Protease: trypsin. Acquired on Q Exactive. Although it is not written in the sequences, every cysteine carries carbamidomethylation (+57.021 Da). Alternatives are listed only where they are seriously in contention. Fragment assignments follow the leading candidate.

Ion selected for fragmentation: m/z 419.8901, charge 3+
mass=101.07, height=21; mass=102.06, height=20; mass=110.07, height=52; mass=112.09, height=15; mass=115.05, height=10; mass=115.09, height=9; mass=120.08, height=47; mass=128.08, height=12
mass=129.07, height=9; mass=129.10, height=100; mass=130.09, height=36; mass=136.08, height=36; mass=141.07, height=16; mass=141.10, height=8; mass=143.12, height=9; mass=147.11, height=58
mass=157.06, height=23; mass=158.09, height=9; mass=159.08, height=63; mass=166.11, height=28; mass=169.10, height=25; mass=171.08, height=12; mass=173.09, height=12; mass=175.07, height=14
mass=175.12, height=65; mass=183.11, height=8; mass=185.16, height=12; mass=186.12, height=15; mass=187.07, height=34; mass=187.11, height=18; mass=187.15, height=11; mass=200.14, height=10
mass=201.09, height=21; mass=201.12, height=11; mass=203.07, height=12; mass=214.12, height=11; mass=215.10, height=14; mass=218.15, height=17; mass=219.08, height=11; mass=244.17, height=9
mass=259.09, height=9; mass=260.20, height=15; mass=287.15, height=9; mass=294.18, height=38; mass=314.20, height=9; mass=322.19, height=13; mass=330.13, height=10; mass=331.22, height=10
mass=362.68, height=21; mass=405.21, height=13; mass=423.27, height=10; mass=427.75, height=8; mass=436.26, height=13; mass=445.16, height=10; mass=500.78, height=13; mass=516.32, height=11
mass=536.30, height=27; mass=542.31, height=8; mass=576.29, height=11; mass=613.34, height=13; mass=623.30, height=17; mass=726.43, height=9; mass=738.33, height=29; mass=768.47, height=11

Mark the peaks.
175.12 -> y1, 331.22 -> y2, 166.11 -> y2(2+), 436.26 -> y7(2+), 500.78 -> y8(2+), 536.30 -> y9(2+), 187.07 -> b2, 158.09 -> y1-NH3, 314.20 -> y2-NH3, 542.31 -> y4-NH3, 613.34 -> y5-NH3, 726.43 -> y6-NH3, 427.75 -> y7-NH3(2+), 159.08 -> a2, 101.07 -> immonium Q, 102.06 -> immonium E, 112.09 -> immonium R-NH3

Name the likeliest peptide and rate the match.
* DAAEQLAVERR	99%

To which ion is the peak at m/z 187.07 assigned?
You are looking at b2 at m/z 187.07, which corresponds to the first 2 residues (DA), charge 1+.

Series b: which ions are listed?
b2.